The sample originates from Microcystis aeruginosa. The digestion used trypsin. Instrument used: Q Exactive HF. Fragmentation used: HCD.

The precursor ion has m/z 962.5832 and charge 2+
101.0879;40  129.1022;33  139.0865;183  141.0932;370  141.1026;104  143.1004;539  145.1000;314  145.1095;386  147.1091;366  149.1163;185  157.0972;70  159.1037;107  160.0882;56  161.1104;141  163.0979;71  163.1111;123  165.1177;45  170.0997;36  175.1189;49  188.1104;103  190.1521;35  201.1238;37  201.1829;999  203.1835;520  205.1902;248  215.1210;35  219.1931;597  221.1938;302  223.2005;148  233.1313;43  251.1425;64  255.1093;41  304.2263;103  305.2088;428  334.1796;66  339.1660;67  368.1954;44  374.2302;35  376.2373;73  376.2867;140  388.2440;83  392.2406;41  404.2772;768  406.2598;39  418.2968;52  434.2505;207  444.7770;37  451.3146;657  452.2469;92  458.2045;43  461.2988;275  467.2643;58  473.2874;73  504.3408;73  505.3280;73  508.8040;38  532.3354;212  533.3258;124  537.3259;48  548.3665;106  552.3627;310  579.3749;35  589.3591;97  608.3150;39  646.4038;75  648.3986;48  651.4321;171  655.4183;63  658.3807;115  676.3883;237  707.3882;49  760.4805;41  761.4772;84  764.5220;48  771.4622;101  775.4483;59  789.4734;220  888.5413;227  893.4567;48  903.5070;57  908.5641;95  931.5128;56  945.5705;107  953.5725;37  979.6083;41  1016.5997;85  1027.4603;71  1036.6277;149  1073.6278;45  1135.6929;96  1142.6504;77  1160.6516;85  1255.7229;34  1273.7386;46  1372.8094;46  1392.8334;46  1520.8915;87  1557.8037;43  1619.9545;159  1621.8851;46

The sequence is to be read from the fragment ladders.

From precursor m/z 962.5832 and charge 2+, the neutral mass comes to 1923.152 Da.

y series (read from the C-terminus; start 19.018, water plus a proton):
y1 451.3146: +432.2968 = K(+304.21)
y2 552.3627: +101.0481 = T
y3 651.4321: +99.0694 = V
y4 764.5220: +113.0899 = L/I
y6 908.5641: +144.0421 = a gap, perhaps G + S
y7 979.6083: +71.0442 = A
y8 1036.6277: +57.0194 = G
y9 1135.6929: +99.0652 = V
y? 1392.8334: +257.1405 = a gap, perhaps R + T
y? 1520.8915: +128.0581 = a gap, perhaps Q, or A + G
Delta mass, final y ion to intact peptide (MH+): 403.27 = V with the terminal +304.21

b series, N-terminal end first, starting from the mass of a proton (1.007):
b1 404.2772: +403.2699 = V with the terminal +304.21
b2 461.2988: +57.0216 = G
b3 532.3354: +71.0366 = A
b4 589.3591: +57.0237 = G
b5 676.3883: +87.0292 = S
b6 789.4734: +113.0851 = L/I
b7 888.5413: +99.0679 = V
b8 945.5705: +57.0292 = G
b9 1016.5997: +71.0292 = A
b10 1073.6278: +57.0281 = G
b11 1160.6516: +87.0238 = S
b12 1273.7386: +113.0870 = L/I
b13 1372.8094: +99.0708 = V
Going from the last b ion to the whole peptide (MH+ minus water): 533.34 = a gap, perhaps K(+304.21) + T

For the matched peptide, [+304.2054]-VGAGSIVGAGSIVTK[+304.2054], the calculated mass is 1923.161 Da. Caveat: nothing in these steps tells L from I.

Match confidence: 99%
Explained peaks:
451.3146 y1
552.3627 y2
651.4321 y3
764.5220 y4
908.5641 y6
979.6083 y7
1036.6277 y8
1135.6929 y9
1392.8334 y12
1520.8915 y14
404.2772 b1
461.2988 b2
532.3354 b3
589.3591 b4
676.3883 b5
789.4734 b6
888.5413 b7
945.5705 b8
1016.5997 b9
1073.6278 b10
1160.6516 b11
1273.7386 b12
1372.8094 b13
658.3807 b5-H2O
771.4622 b6-H2O
1142.6504 b11-H2O
1255.7229 b12-H2O
376.2867 a1
504.3408 a3
648.3986 a5
761.4772 a6
953.5725 p-H2O²⁺
305.2088 tag ion